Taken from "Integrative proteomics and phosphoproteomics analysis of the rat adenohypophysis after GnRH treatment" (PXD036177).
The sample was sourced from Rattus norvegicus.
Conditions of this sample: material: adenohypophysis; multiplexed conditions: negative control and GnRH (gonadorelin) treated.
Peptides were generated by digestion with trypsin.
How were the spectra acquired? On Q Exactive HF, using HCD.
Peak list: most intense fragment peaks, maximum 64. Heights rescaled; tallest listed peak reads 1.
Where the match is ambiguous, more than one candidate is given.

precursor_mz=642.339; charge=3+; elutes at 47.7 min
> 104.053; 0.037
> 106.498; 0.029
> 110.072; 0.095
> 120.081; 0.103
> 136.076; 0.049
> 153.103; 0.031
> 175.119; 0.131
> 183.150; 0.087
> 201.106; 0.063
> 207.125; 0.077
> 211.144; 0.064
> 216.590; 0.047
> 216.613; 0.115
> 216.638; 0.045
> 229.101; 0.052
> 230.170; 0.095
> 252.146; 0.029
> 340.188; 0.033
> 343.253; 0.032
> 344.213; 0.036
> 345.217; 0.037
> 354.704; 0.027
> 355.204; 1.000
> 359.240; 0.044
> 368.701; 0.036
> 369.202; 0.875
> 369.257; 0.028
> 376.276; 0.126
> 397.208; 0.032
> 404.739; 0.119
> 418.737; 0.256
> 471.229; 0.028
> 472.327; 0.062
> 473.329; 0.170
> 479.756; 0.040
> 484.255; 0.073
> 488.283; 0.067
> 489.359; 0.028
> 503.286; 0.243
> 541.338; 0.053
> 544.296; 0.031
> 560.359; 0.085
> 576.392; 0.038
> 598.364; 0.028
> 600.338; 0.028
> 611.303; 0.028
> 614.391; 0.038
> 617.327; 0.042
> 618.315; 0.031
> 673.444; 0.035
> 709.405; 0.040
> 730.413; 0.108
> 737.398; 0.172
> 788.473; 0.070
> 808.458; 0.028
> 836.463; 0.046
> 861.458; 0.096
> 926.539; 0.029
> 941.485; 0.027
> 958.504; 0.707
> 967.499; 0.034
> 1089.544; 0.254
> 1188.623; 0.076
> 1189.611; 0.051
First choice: [TMT6plex]-LC[Carbamidomethyl]PHVMPMLEEALR 99%
PTMs: a TMT 6/10/11-plex tag on the N-terminus and carbamidomethylation on C2; Chemical formula: C81[13C]4H142N21[15N]O22S3; Calculated mass: 1923.9936 Da; Bond coverage: 12 of 13; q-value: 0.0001; Observed mass: 1923.995 Da
Fragment ions:
immonium M 104.053
immonium H 110.072
y1+ 175.119
internal MP-CO 201.106
internal MP 229.101
intact tag 230.170
b1+ 343.253
y3+ 359.240
b4++ 369.202
b5++ 418.737
internal PMLE 471.229
y8++ 479.756
b6++ 484.255
y4+ 488.283
b2+ 503.286
b3+ 600.338
y5+ 617.327
a4+ 709.405
y6+ 730.413
b4+ 737.398
b5+ 836.463
y7+ 861.458
y8-NH3+ 941.485
y8+ 958.504
b6+ 967.499
y9+ 1089.544
y10+ 1188.623